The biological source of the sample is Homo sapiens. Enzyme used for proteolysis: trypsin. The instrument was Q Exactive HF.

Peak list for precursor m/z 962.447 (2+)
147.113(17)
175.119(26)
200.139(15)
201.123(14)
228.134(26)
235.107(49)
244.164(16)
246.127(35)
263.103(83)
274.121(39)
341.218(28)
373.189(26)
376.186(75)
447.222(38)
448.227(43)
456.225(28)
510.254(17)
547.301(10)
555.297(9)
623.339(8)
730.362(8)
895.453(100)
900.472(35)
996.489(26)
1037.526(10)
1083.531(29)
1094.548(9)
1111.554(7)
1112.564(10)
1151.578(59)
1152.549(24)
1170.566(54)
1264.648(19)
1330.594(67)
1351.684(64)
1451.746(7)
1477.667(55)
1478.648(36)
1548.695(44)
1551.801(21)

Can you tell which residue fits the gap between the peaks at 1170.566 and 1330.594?
For a gap of 160.028, the match is cysteine (C) with carbamidomethylation, with residue mass 160.031.

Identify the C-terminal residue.
R, that is, arginine.

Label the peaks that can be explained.
mz,ion
175.119,y1
235.107,a2
263.103,b2
373.189,int VSW
376.186,b3
447.222,b4
448.227,y3
547.301,y4
895.453,y7
996.489,y8
1083.531,y9
1152.549,y10-H2O
1170.566,y10
1330.594,y11
1477.667,y12
1548.695,y13

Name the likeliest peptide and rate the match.
DFIAFC[Carbamidomethyl]SSTPHNVSWR
Match confidence: 99%

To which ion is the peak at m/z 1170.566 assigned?
m/z 1170.566, ion y10, the last 10 residues (SSTPHNVSWR), charge 1+.

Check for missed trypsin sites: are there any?
Count: 0.

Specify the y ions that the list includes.
y1, y3, y4, y7, y8, y9, y10, y11, y12 and y13.